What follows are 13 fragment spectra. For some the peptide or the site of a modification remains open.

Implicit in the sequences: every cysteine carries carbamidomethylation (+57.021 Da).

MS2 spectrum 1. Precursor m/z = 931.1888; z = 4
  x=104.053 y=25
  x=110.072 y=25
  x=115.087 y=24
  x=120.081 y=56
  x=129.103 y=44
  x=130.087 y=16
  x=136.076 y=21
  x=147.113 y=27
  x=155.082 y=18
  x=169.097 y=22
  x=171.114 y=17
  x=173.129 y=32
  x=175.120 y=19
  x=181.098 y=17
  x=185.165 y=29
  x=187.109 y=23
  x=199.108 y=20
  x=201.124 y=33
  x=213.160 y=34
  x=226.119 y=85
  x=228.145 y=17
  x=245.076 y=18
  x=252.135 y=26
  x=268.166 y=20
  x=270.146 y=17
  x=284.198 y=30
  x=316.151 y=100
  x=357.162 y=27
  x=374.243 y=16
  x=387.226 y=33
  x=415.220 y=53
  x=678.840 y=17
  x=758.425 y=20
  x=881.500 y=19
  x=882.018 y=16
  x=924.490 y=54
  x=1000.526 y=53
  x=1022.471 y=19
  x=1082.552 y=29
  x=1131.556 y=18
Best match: RASQAKLEDDGPTSAPT(ph)PATMGTPQMPQMNGVQVK isolated at M+2
Chance of being right: 20%
Other candidates: RASQAKLEDDGPTS(ph)APTPATMGTPQMPQMNGVQVK isolated at M+2, 10%; RASQAKLEDDGPTSAPTPATMGT(ph)PQMPQMNGVQVK isolated at M+2, 10%; RAS(ph)QAKLEDDGPTSAPTPATMGTPQMPQMNGVQVK isolated at M+2, 10%
The site of the modification is ambiguous.
Fragment matches (top candidate): 1000.526 [y9] | 129.103 [y1-18] | 147.113 [y1] | 104.053 [Imm-M] | 1131.556 [y10] | 678.840 [y12^2+] | 228.145 [b2] | 130.087 [y1-17] | 374.243 [y3]

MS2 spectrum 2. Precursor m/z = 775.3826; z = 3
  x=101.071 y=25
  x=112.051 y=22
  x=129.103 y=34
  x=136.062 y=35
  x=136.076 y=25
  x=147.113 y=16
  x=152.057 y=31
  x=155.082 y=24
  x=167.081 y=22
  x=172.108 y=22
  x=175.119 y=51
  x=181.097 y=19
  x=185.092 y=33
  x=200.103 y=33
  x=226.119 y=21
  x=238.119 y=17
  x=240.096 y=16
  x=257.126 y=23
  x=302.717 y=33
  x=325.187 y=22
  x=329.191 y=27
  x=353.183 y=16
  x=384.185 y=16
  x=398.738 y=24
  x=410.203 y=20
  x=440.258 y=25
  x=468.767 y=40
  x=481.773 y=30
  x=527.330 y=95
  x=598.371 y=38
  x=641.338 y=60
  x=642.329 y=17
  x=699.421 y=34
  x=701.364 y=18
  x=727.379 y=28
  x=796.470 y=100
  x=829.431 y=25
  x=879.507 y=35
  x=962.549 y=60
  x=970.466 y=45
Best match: QAGLGTTASNTSGVTT(ph)PTAPAAIR isolated at M+1
Chance of being right: 85%
Protein match: Serine/threonine protein kinase (stk-46, V5IPB8)
Fragment matches: 796.470 [y8] | 527.330 [y5] | 175.119 [y1] | 598.371 [y6] | 879.507 [y9-98] | 699.421 [y7] | 200.103 [b2] | 440.258 [y9-98^2+] | 101.071 [a1] | 398.738 [y8^2+] | 257.126 [b3] | 172.108 [a2] | 410.203 [b5-17] | 353.183 [b4-17] | 240.096 [b3-17]

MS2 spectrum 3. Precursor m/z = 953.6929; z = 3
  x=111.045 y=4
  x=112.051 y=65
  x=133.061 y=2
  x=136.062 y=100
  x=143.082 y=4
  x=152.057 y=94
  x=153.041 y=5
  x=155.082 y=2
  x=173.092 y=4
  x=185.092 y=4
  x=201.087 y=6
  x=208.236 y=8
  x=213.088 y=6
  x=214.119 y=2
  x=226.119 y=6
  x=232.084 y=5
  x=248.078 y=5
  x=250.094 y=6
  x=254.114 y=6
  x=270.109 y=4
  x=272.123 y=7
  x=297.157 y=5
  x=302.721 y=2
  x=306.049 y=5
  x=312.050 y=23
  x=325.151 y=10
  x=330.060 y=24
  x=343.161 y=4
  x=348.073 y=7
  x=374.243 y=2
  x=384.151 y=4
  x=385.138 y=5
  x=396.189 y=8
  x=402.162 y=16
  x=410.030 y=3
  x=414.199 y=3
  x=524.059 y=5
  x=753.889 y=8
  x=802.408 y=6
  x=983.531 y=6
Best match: EAAAAAQAGT(ph)PTTSHS(ph)HQEINGS(ph)PDGN
Chance of being right: 10%
Other candidates: EAAAAAQAGT(ph)PTTS(ph)HSHQEINGS(ph)PDGN, 10%; EAAAAAQAGT(ph)PTT(ph)SHSHQEINGS(ph)PDGN, 5%; EAAAAAQAGT(ph)PT(ph)TSHSHQEINGS(ph)PDGN, 5%
The site of the modification is ambiguous.
Fragment matches (top candidate): 402.162 [y4] | 325.151 [b4-18] | 396.189 [b5-18] | 272.123 [b3] | 201.087 [b2] | 254.114 [b3-18] | 385.138 [y4-17] | 384.151 [y4-18] | 343.161 [b4] | 173.092 [a2] | 414.199 [b5] | 133.061 [y1]

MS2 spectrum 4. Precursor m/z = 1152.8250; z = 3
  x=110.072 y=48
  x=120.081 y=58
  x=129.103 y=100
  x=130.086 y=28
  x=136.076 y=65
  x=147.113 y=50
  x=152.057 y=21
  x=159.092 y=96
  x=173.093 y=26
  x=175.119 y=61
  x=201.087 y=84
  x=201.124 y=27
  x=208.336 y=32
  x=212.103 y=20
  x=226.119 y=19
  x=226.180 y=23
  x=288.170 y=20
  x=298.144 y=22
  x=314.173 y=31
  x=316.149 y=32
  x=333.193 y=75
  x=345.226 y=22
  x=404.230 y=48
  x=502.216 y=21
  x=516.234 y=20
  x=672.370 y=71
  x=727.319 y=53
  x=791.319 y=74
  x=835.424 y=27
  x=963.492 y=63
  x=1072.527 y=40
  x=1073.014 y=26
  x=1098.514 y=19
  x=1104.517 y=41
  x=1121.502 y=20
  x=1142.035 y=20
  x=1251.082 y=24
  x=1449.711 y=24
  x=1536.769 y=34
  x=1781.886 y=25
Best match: DRTGM(ox)MT(ph)PGDFASLQESHEGLSTEDYVAWK isolated at M+2
Chance of being right: 45%
Other candidates: DRT(ph)GMM(ox)TPGDFASLQESHEGLSTEDYVAWK isolated at M+2, 5%; DRT(ph)GM(ox)MTPGDFASLQESHEGLSTEDYVAWK isolated at M+2, 5%
The site of the modification is ambiguous.
Fragment matches (top candidate): 129.103 [y1-18] | 159.092 [Imm-W] | 333.193 [y2] | 791.319 [b7-98] | 136.076 [Imm-Y] | 120.081 [Imm-F] | 147.113 [y1] | 110.072 [Imm-H] | 404.230 [y3] | 130.086 [y1-17] | 1098.514 [y9]

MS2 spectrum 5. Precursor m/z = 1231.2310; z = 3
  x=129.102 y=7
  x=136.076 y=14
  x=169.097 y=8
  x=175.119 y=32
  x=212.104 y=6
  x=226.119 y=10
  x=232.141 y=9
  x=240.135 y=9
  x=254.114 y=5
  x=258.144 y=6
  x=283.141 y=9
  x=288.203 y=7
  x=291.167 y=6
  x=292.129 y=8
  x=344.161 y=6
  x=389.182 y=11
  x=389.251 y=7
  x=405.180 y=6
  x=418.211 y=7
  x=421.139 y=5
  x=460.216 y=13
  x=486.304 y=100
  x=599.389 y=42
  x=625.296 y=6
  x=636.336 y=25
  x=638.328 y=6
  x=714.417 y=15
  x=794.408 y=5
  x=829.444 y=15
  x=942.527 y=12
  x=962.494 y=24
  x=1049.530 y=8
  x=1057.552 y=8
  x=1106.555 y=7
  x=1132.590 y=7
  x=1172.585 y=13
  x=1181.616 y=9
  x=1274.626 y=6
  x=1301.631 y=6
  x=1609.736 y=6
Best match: S(ph)VYGAYPGPPSPASPM(ox)PSSPYTAGPAGSPAGTPTFGSK isolated at M+2
Chance of being right: 25%
Other candidates: SVYGAYPGPPSPASPM(ox)PSS(ph)PYTAGPAGSPAGTPTFGSK isolated at M+2, 15%; SVYGAYPGPPSPAS(ph)PM(ox)PSSPYTAGPAGSPAGTPTFGSK isolated at M+2, 15%; SVYGAYPGPPS(ph)PASPM(ox)PSSPYTAGPAGSPAGTPTFGSK isolated at M+2, 10%
The site of the modification is ambiguous.
Fragment matches (top candidate): 636.336 [y6] | 962.494 [y10] | 136.076 [Imm-Y] | 460.216 [b5-98] | 389.182 [b4-98] | 226.119 [internal AGP] | 283.141 [internal GPAG] | 1049.530 [y11] | 169.097 [b2-98] | 292.129 [internal YGA] | 1106.555 [y12] | 129.102 [y1-18] | 291.167 [y3] | 1274.626 [y14] | 794.408 [y8]

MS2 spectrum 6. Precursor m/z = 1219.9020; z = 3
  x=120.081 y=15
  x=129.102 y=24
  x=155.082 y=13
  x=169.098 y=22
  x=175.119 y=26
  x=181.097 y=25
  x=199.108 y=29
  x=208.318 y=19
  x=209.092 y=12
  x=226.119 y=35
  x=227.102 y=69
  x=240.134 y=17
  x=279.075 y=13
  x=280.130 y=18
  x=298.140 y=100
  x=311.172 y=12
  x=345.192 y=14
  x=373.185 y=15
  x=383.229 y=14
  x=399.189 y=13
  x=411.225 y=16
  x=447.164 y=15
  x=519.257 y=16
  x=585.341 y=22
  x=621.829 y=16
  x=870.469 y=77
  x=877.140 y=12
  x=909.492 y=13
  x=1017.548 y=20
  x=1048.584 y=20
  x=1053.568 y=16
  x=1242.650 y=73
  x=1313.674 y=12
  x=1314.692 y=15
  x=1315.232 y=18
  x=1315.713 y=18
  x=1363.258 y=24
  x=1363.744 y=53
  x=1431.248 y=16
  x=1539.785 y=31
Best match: EDKTSEPESEPS(ph)PLPEAITPEAPGAFPSTPAIER isolated at M+1
Chance of being right: 15%
Other candidates: EDKTS(ph)EPESEPSPLPEAITPEAPGAFPSTPAIER isolated at M+1, 15%; EDKT(ph)SEPESEPSPLPEAITPEAPGAFPSTPAIER isolated at M+1, 10%; EDKTSEPES(ph)EPSPLPEAITPEAPGAFPSTPAIER isolated at M+1, 10%
The site of the modification is ambiguous.
Fragment matches (top candidate): 298.140 [internal PEA] | 870.469 [y8] | 1242.650 [y12] | 226.119 [internal APG] | 1539.785 [y15] | 175.119 [y1] | 585.341 [y5] | 1017.548 [y9] | 280.130 [internal PEA-18] | 411.225 [internal LPEA] | 621.829 [y12^2+] | 120.081 [Imm-F] | 373.185 [internal PGAF] | 383.229 [internal AITP] | 399.189 [internal TPEA]

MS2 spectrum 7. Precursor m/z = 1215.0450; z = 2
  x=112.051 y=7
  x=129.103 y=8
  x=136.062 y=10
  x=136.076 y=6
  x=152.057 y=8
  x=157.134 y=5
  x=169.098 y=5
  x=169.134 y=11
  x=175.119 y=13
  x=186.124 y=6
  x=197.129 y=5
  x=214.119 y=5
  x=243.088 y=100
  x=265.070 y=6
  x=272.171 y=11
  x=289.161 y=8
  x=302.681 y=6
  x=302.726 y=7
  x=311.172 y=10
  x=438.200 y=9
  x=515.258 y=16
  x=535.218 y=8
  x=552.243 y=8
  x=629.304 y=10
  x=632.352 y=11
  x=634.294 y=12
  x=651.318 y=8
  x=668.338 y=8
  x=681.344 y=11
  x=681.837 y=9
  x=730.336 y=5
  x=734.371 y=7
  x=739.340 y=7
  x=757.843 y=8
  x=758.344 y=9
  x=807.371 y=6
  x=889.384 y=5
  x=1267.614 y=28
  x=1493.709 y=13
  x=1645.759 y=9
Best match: NSGPVNVST(ph)PEPPALMENPENR
Chance of being right: 75%
Other candidates: NSGPVNVS(ph)TPEPPALMENPENR, 15%
The site of the modification is ambiguous.
Protein match: Amidophosphoribosyltransferase (ad-7, F5HFP2)
Fragment matches (top candidate): 1267.614 [y11] | 515.258 [y4] | 175.119 [y1] | 1493.709 [y13] | 629.304 [y5] | 311.172 [internal PVN] | 758.344 [y6] | 438.200 [b5-17] | 668.338 [b7] | 289.161 [y2] | 552.243 [b6-17] | 889.384 [y7]

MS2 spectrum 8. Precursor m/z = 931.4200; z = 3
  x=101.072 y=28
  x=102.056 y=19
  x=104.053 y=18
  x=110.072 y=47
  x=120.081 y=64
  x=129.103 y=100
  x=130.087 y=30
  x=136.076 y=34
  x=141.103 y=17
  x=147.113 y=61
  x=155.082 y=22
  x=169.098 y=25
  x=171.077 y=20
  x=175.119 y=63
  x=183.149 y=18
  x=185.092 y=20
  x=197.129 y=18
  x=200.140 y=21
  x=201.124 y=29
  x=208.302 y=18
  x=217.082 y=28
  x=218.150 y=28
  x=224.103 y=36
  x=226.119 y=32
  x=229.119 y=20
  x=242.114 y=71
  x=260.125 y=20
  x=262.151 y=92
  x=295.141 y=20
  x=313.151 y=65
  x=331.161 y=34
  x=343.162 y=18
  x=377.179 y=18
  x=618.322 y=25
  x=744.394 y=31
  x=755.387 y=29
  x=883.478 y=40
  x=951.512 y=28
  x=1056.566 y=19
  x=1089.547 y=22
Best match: ASTAISELDGSDYFGASS(ph)PVHQIDSR isolated at M+2
Chance of being right: 60%
Other candidates: ASTAISELDGSDYFGAS(ph)SPVHQIDSR isolated at M+2, 20%
The site of the modification is ambiguous.
Fragment matches (top candidate): 262.151 [y2] | 242.114 [b3-18] | 313.151 [b4-18] | 120.081 [Imm-F] | 175.119 [y1] | 110.072 [Imm-H] | 331.161 [b4] | 136.076 [Imm-Y] | 201.124 [internal IS] | 755.387 [y6] | 217.082 [internal SE] | 101.072 [Imm-Q] | 951.512 [y8] | 618.322 [y5] | 229.119 [internal LD] | 260.125 [b3] | 102.056 [Imm-E] | 377.179 [y3] | 197.129 [internal PV]

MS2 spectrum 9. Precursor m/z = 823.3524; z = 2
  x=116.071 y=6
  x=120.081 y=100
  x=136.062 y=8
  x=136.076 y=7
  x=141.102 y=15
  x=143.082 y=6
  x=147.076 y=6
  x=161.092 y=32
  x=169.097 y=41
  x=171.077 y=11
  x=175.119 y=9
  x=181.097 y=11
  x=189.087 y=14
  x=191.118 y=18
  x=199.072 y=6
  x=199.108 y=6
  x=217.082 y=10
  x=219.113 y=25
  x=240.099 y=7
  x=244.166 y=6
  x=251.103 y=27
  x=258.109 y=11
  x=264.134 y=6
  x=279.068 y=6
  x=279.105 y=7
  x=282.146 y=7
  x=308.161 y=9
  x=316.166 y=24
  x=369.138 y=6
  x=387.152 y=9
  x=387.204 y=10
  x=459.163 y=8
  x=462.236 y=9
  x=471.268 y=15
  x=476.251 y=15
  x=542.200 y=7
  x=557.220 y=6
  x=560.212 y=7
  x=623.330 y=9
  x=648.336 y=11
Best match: STSESTPT(ph)PTTPAFAA
Chance of being right: 25%
Other candidates: STSESTPTPTT(ph)PAFAA, 20%; STSEST(ph)PTPTTPAFAA, 15%; STSESTPTPT(ph)TPAFAA, 5%
The site of the modification is ambiguous.
Fragment matches (top candidate): 120.081 [Imm-F] | 161.092 [y2] | 316.166 [internal PAF] | 476.251 [y5] | 189.087 [b2] | 171.077 [b2-18] | 258.109 [b3-18] | 387.204 [internal PAFA] | 308.161 [y3] | 387.152 [b4-18] | 143.082 [y2-18]

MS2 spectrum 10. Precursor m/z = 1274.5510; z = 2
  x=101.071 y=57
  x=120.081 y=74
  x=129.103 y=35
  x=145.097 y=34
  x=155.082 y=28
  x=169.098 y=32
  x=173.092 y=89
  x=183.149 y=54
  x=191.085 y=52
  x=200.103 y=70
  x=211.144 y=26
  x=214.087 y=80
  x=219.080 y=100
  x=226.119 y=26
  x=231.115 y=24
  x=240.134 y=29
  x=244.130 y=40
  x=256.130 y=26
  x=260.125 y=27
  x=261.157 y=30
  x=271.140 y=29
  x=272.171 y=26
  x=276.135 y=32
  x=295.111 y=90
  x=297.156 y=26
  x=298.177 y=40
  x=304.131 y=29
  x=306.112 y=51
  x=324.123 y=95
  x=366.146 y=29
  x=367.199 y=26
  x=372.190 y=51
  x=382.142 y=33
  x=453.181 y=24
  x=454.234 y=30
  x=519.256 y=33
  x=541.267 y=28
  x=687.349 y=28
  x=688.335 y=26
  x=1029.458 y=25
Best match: TAAQFSVSPSTFQS(ph)PISSSSFM(ox)AS
Chance of being right: 45%
Other candidates: TAAQFSVSPSTFQSPISSSSFM(ox)AS(ph), 15%
The site of the modification is ambiguous.
Fragment matches (top candidate): 324.123 [y3] | 173.092 [b2] | 120.081 [Imm-F] | 101.071 [Imm-Q] | 306.112 [y3-18] | 372.190 [b4] | 244.130 [b3] | 298.177 [internal PIS] | 145.097 [a2] | 382.142 [internal SFM(ox)] | 519.256 [b5] | 271.140 [internal AAQ] | 366.146 [internal FM(ox)A] | 687.349 [b7-18] | 155.082 [b2-18] | 260.125 [y3-64] | 688.335 [b7-17] | 226.119 [b3-18] | 1029.458 [y10] | 453.181 [y4-18]

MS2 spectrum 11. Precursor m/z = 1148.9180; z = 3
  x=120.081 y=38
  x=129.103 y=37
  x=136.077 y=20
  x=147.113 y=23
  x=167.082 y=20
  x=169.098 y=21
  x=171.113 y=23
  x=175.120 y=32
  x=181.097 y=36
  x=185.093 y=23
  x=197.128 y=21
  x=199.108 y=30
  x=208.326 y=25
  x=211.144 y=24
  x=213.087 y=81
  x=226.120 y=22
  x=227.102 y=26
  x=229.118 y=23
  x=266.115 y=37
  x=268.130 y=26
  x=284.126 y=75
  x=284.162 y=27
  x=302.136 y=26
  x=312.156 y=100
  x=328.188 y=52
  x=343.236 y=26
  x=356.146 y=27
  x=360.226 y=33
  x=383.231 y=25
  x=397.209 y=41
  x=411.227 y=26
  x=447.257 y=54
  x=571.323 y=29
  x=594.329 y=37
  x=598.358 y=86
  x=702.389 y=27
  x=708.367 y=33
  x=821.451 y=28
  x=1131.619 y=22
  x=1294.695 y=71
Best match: AVSPAVIHEEVQS(ph)PTLPDVVPEEVELPASPVK isolated at M+2
Chance of being right: 30%
Other candidates: AVS(ph)PAVIHEEVQSPTLPDVVPEEVELPASPVK isolated at M+2, 25%
The site of the modification is ambiguous.
Fragment matches (top candidate): 598.358 [y6] | 1294.695 [y12] | 129.103 [y1-18] | 343.236 [y3] | 147.113 [y1] | 171.113 [b2]

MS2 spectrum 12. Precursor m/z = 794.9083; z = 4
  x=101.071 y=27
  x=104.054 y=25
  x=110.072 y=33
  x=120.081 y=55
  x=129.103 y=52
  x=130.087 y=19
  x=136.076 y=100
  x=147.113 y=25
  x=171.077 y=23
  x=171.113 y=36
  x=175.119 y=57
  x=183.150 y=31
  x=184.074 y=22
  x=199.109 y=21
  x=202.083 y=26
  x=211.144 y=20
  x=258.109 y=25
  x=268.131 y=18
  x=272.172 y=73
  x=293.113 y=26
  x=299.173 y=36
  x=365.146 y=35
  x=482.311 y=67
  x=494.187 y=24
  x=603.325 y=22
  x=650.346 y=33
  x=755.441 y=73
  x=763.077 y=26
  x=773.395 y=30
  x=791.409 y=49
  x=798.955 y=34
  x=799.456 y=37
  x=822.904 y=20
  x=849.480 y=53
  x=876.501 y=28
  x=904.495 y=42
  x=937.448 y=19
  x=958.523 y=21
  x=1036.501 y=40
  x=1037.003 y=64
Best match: RYPSVSTIQESMTSPINPAAARPAS(ph)PLPR isolated at M+2
Chance of being right: 80%
Other candidates: RYPSVSTIQESMTS(ph)PINPAAARPASPLPR isolated at M+2, 5%
The site of the modification is ambiguous.
Protein match: Ubiquitin carboxyl-terminal hydrolase (NCU04014, Q1K614)
Fragment matches (top candidate): 136.076 [Imm-Y] | 755.441 [y15-98^2+] | 272.172 [y2] | 482.311 [y4] | 175.119 [y1] | 849.480 [y17-98^2+] | 791.409 [b7] | 904.495 [b8] | 799.456 [y16-98^2+ 13C] | 798.955 [y16-98^2+] | 183.150 [internal PI-28] | 773.395 [b7-18] | 876.501 [a8] | 101.071 [Imm-Q] | 104.054 [Imm-M] | 258.109 [internal QE] | 603.325 [b5] | 958.523 [y19-98^2+] | 211.144 [internal PI] | 937.448 [b17-18^2+]

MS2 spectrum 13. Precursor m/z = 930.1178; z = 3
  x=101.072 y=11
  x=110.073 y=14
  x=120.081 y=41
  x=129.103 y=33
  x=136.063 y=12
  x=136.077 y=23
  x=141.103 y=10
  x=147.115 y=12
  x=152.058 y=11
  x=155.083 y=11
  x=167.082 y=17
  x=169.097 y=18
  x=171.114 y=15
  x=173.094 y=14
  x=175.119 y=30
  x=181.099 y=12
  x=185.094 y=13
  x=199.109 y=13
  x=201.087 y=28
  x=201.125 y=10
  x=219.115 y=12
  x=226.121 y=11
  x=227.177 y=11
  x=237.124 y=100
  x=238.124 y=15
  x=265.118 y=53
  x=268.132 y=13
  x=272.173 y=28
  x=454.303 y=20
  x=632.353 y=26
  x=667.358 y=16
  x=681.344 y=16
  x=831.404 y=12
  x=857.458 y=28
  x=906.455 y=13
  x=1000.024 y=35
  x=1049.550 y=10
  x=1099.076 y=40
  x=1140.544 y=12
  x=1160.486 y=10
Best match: TYIDPTPSTPAVSQPPSRS(ph)PSTAPPR isolated at M+1
Chance of being right: 30%
Other candidates: TYIDPTPSTPAVSQPPSRSPS(ph)TAPPR isolated at M+1, 10%; TYIDPTPSTPAVSQPPSRSPST(ph)APPR isolated at M+1, 10%; TYIDPTPSTPAVSQPPS(ph)RSPSTAPPR isolated at M+1, 5%
The site of the modification is ambiguous.
Fragment matches (top candidate): 237.124 [a2] | 265.118 [b2] | 1099.076 [y22-98^2+] | 1000.024 [y20-98^2+] | 175.119 [y1] | 857.458 [y17-98^2+] | 272.173 [y2] | 136.077 [Imm-Y] | 169.097 [internal PA] | 167.082 [internal PS-18] | 171.114 [internal AV] | 173.094 [internal TA] | 185.094 [internal PS] | 199.109 [internal PT] | 906.455 [y17^2+] | 181.099 [internal PT-18] | 101.072 [Imm-Q] | 155.083 [internal TA-18] | 141.103 [internal PA-28]

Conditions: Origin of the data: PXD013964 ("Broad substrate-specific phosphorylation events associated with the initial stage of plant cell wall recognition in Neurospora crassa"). The sample was prepared from Neurospora crassa. Digested with trypsin. Measurements were performed with Q Exactive as the instrument.